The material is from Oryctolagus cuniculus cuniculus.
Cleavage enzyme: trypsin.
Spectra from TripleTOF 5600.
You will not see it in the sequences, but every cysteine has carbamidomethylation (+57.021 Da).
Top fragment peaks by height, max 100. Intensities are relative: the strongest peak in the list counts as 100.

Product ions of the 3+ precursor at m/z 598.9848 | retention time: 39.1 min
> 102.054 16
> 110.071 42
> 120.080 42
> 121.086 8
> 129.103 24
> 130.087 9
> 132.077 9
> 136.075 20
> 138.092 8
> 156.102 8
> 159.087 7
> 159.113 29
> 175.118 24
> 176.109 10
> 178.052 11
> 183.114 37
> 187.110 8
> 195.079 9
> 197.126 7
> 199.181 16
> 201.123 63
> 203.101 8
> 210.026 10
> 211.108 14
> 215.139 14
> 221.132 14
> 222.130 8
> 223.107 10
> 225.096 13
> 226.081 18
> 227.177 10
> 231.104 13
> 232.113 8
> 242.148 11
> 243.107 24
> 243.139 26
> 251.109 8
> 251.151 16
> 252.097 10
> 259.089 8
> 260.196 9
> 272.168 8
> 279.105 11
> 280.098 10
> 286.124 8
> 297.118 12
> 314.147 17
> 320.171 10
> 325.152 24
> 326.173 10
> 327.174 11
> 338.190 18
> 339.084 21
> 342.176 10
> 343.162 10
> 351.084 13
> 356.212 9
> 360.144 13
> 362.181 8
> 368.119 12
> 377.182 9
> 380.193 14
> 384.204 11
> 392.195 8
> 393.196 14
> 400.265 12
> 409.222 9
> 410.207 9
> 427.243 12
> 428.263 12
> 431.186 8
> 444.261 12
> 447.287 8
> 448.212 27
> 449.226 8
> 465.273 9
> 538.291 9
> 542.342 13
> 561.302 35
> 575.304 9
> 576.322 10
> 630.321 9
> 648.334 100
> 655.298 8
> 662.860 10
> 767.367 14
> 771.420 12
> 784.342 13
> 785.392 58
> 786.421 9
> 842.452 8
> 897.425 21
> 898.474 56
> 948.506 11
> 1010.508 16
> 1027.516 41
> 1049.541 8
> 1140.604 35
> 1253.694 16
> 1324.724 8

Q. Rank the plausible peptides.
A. {"EVNQALLELHSLASDR": 0.99}

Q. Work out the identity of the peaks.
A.
102.05 a1
110.07 immonium H
175.12 y1
199.18 internal-LL-28
201.12 a2
211.11 b2-18
227.18 internal-LL
251.15 internal-LH
314.15 internal-NQA
325.15 b3-18
342.18 internal-VNQ
343.16 b3
360.14 y3-17
362.18 internal-ELH-18
377.18 y3
380.19 internal-ELH
393.20 y7^2
409.22 internal-HSLA
431.19 y4-17
448.21 y4
561.30 y5
630.32 y6-18
648.33 y6
662.86 y12^2
767.37 y7-18
785.39 y7
898.47 y8
1010.51 y9-17
1027.52 y9
1140.60 y10
1253.69 y11
1324.72 y12

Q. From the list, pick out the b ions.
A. b3.

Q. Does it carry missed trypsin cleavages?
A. Zero.

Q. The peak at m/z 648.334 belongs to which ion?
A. For m/z 648.334, the assignment is y6: the last 6 residues (SLASDR), charge 1+.

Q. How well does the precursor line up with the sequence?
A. The expected m/z is 598.9830, making the error +3.0 ppm.